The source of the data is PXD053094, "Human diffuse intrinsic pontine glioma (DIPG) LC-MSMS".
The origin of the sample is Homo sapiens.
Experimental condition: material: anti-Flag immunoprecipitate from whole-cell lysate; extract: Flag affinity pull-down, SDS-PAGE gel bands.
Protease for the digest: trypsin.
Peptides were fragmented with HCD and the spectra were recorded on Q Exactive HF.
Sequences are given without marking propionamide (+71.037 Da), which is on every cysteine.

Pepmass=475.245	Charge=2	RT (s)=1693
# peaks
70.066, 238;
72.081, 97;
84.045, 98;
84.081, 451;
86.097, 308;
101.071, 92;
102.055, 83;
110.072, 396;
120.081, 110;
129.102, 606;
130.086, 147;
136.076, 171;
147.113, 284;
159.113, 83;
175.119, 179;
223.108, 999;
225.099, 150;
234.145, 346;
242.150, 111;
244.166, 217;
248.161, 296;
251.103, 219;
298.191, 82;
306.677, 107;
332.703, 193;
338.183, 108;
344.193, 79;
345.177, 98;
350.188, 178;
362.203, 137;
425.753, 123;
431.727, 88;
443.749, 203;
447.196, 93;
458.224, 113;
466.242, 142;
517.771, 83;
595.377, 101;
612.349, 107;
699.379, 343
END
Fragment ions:
* 147.113 = y1 +K
* 234.145 = y2 +S
* 362.203 = y4 +AG
* 129.102 = y1-H2O
* 130.086 = y1-NH3
* 344.193 = y4-H2O
* 345.177 = y4-NH3
* 466.242 = prec-H2O++
* 84.045 = Imm-Q-NH3
* 84.081 = Imm-K-NH3
* 86.097 = Imm-L/I
* 101.071 = Imm-Q
ID: NMQLTAGSK
Probability correct: 65%